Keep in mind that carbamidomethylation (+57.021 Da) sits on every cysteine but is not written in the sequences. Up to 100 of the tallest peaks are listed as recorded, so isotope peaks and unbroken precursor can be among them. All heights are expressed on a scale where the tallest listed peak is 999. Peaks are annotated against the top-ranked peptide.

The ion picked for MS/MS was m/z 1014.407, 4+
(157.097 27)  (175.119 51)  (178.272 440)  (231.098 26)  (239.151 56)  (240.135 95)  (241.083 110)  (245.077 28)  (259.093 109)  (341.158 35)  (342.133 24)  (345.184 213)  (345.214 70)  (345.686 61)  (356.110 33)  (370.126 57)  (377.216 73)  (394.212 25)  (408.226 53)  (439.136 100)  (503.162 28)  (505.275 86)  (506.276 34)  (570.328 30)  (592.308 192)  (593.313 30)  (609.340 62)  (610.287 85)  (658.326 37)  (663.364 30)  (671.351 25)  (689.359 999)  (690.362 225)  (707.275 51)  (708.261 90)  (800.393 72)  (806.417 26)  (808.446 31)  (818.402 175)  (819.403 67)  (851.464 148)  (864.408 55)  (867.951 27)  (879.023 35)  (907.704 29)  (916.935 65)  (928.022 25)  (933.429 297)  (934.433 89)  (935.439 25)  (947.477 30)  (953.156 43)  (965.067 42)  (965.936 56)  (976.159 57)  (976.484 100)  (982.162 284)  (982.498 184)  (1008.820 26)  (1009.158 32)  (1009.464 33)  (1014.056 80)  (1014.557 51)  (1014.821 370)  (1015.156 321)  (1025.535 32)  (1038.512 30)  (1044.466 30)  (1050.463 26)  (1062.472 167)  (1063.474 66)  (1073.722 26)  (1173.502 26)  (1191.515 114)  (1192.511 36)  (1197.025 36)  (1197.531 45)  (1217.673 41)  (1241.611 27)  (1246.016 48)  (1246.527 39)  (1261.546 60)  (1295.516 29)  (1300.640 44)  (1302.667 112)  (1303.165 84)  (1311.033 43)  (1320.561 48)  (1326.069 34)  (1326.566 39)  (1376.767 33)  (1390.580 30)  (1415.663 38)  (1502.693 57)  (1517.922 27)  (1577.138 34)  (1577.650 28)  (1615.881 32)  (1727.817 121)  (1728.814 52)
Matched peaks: no assignments
Potential peptides: no peptide assigned

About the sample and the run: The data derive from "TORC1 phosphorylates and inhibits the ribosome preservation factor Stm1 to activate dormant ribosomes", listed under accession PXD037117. Organisms in this study: Saccharomyces cerevisiae and Homo sapiens. Recorded for this sample: extract: phosphopeptides (Fe(III)-IMAC enrichment). MS instrument: Orbitrap Fusion Lumos.